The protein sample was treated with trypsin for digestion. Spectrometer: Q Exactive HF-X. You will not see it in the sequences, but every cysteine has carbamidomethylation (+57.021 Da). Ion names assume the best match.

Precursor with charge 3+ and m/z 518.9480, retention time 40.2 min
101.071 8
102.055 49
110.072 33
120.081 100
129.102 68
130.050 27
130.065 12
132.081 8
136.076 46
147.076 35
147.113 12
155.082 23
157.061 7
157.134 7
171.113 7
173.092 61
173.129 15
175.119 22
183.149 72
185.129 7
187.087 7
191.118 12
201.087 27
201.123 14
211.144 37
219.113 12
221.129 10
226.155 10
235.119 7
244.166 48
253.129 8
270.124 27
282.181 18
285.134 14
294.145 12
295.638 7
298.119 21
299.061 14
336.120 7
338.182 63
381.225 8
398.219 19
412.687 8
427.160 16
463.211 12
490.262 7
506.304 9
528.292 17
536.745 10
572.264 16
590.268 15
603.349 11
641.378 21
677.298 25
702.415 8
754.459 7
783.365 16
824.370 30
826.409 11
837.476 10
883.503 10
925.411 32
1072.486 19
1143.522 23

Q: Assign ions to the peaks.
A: 102.055 is a1, 110.072 is immonium H, 120.081 is immonium F, 129.102 is y1-H2O, 147.113 is y1, 191.118 is y3++, 226.155 is y2-H2O, 244.166 is y2, 298.119 is b2-H2O, 381.225 is y3, 398.219 is internal-LFH, 427.160 is b3-H2O, 506.304 is y8++, 528.292 is y4, 641.378 is y5, 754.459 is y6, 783.365 is b6-H2O, 883.503 is y7

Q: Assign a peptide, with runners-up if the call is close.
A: EWEVKEILFHPK (high, 99%)
Another precursor seems to contribute: AEPLAFTFSHDYR, charge 3, m/z 518.58; its peaks: 175.119 is y1, 201.087 is b2, 338.182 is y2, 590.268 is y4, 677.298 is y5, 824.370 is y6, 925.411 is y7, 1072.486 is y8, 1143.522 is y9